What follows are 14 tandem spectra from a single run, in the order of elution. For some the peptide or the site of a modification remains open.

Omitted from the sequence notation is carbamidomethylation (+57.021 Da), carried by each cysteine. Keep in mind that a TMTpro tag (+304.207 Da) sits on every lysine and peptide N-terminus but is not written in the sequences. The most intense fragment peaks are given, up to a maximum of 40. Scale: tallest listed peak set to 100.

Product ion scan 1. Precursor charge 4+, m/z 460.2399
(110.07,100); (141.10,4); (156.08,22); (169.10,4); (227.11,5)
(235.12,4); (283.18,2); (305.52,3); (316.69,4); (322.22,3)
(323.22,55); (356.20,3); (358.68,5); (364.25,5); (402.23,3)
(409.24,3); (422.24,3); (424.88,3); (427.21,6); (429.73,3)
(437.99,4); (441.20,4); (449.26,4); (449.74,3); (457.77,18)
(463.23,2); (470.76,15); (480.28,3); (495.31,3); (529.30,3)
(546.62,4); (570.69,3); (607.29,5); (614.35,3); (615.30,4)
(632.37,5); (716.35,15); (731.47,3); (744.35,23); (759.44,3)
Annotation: none made
First choice: no reliable match
Neutral mass: 1836.930 Da

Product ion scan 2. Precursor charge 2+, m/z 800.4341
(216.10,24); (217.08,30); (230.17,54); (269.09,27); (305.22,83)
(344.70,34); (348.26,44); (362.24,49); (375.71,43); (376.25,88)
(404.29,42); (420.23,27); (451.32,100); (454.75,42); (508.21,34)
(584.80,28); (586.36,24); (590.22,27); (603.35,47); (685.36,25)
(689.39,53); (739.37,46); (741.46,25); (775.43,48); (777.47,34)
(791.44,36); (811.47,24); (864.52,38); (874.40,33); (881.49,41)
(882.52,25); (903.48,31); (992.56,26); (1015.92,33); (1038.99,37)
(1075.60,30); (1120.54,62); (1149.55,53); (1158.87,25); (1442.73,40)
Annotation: intact tag = 305.22, b1 = 404.29, y1 = 451.32, b4 = 775.43, parent-H2O²⁺ = 791.44, b5 = 903.48, b7 = 1149.55
First choice: VQENQMDK (prob. 50%)
Neutral mass: 1598.854 Da

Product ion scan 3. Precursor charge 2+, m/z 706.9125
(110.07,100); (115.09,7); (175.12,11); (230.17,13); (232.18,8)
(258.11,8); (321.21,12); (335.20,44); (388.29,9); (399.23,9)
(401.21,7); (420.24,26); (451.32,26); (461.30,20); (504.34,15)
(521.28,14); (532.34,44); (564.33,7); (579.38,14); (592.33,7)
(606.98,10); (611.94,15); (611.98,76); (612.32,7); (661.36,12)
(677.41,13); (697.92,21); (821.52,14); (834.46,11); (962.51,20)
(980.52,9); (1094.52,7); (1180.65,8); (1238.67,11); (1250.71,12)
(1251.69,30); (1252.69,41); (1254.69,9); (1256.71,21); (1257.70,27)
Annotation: b1 = 420.24, y1 = 451.32, b2 = 521.28, a3 = 564.33, y2 = 579.38, b3 = 592.33, parent-H2O²⁺ = 697.92, y4 = 821.52, b5 = 834.46, b6 = 962.51
First choice: DTALEQK (prob. 70%)
Neutral mass: 1411.810 Da

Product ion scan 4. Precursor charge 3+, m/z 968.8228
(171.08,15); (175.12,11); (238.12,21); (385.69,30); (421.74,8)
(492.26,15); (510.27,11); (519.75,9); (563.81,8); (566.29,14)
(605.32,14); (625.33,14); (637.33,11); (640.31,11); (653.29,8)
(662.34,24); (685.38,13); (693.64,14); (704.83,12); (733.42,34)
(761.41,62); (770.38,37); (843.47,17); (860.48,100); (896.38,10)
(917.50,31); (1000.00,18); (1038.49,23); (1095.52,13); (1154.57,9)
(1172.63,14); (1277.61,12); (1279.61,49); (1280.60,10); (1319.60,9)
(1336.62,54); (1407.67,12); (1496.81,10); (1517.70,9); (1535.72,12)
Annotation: none made
First choice: no reliable match
Neutral mass: 2903.447 Da

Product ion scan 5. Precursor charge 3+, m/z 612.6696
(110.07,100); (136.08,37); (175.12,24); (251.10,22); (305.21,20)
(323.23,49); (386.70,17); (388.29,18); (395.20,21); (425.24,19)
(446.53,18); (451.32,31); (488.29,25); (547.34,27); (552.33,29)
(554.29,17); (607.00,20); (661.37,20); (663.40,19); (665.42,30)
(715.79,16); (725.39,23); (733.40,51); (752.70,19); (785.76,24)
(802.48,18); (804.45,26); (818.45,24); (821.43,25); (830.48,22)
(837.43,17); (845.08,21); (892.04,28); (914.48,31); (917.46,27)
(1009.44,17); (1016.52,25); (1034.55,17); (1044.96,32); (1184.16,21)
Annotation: none made
First choice: no peptide assigned
Neutral mass: 1834.987 Da

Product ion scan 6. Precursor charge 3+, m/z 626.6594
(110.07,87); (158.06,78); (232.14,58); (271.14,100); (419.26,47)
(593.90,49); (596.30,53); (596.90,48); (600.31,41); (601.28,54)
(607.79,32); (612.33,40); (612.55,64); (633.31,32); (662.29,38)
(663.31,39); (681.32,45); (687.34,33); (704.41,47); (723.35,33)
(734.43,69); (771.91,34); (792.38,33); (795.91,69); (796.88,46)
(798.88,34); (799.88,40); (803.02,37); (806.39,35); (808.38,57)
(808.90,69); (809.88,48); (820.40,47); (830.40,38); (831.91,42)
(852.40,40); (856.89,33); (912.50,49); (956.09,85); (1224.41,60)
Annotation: none made
First choice: unidentified
Neutral mass: 1876.956 Da

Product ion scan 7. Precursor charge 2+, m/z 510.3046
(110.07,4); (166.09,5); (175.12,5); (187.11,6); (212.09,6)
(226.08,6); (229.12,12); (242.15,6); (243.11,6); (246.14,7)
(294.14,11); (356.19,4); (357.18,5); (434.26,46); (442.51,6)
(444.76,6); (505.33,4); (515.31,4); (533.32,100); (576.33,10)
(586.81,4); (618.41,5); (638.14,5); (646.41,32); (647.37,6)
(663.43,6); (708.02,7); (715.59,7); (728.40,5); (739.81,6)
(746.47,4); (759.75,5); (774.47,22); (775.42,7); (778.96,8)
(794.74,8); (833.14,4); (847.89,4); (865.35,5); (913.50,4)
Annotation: none made
First choice: no confident match
Neutral mass: 1018.595 Da

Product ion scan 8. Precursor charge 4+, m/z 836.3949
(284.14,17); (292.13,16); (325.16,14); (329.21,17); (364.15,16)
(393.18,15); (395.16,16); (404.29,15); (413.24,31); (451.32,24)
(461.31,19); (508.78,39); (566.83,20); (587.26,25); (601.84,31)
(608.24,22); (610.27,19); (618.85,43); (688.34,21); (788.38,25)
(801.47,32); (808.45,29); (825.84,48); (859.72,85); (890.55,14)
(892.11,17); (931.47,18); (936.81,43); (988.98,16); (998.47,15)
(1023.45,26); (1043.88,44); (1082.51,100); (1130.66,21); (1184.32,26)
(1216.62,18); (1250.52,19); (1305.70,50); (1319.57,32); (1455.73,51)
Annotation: none made
First choice: not identified
Neutral mass: 3341.550 Da

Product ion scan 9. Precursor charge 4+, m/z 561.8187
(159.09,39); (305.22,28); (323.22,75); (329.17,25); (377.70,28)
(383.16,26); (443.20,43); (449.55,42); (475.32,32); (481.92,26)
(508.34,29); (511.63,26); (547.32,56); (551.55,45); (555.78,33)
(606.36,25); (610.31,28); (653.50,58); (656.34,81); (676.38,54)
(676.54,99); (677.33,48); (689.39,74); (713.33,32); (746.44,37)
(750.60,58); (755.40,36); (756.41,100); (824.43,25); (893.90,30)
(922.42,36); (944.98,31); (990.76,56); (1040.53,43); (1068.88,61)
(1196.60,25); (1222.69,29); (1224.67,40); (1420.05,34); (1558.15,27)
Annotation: none made
First choice: not identified
Neutral mass: 2243.246 Da

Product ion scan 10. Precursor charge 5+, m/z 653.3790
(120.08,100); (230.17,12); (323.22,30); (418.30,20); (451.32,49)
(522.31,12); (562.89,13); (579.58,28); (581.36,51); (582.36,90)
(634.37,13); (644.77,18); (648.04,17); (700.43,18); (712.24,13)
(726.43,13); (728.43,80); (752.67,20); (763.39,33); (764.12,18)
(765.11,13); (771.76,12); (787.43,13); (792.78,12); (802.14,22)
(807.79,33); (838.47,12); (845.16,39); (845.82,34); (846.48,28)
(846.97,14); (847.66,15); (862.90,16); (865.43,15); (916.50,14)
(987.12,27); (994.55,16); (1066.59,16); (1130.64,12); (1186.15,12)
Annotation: none made
First choice: unknown
Neutral mass: 3261.859 Da

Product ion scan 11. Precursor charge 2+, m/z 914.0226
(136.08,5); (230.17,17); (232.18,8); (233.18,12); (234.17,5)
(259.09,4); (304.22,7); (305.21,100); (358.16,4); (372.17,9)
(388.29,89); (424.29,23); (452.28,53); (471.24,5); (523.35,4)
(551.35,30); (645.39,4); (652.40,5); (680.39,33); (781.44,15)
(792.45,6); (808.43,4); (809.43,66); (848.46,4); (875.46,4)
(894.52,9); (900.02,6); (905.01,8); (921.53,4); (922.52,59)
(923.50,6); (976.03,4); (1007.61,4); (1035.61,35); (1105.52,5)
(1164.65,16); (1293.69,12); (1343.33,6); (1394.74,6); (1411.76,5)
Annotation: none made
First choice: no reliable match
Neutral mass: 1826.031 Da

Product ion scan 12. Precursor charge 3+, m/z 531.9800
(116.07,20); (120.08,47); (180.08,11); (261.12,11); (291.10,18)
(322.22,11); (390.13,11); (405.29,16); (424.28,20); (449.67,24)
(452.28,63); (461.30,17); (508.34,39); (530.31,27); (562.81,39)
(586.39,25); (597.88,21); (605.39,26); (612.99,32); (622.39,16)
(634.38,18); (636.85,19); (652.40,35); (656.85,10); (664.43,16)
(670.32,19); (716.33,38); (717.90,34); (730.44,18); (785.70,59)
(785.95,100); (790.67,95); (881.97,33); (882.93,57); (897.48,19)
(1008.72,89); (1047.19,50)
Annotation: imm(F) = 120.08, a1 = 424.28, b1 = 452.28, y2 = 508.34, b3-H2O = 634.38, b3 = 652.40, y4 = 664.43
First choice: FLSFMGVGK (prob. 60%)
Neutral mass: 1592.918 Da

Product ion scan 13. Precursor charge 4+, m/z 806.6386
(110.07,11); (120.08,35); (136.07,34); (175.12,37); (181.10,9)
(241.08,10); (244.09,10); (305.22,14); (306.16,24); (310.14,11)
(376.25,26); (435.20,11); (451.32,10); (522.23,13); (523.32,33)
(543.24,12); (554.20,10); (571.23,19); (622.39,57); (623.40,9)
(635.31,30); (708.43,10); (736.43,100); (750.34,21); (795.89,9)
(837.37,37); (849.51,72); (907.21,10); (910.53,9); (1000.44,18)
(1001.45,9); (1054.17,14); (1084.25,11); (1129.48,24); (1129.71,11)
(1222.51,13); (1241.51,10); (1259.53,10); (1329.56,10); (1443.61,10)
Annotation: imm(F) = 120.08, imm(Y) = 136.07, y1 = 175.12, internal EN = 244.09, intact tag = 305.22, y2 = 306.16, b1 = 376.25, y3 = 435.20, y4 = 522.23, b2 = 523.32, internal PTENE = 571.23, b3 = 622.39, y5 = 635.31, a4 = 708.43, b4 = 736.43, y6 = 750.34, y7 = 837.37, b5 = 849.51, y8 = 1000.44, y9 = 1129.48, y10-NH3 = 1241.51, y11 = 1329.56, y12 = 1443.61
First choice: AFVNLPTENELTFNAEEYSDISEMR (prob. 99%)
Organism: Homo sapiens | Neutral mass: 3222.525 Da

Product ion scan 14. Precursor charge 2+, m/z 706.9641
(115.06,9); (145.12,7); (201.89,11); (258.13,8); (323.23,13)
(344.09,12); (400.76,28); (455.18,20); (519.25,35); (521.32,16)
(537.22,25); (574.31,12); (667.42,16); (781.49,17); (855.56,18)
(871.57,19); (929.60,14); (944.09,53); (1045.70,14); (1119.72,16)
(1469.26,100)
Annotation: none made
First choice: no reliable match
Neutral mass: 1411.914 Da

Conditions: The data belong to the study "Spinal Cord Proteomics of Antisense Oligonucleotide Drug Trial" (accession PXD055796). The sample is from Homo sapiens. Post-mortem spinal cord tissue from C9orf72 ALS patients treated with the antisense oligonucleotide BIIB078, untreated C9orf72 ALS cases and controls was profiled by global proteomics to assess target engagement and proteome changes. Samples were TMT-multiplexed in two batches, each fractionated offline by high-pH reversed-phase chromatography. Sample conditions: run type: fraction series; material: spinal cord tissue; extract: high-pH reversed-phase peptide fraction; fraction: 62. Protease used: trypsin. Fragment spectra were generated by HCD and measured on Orbitrap Astral.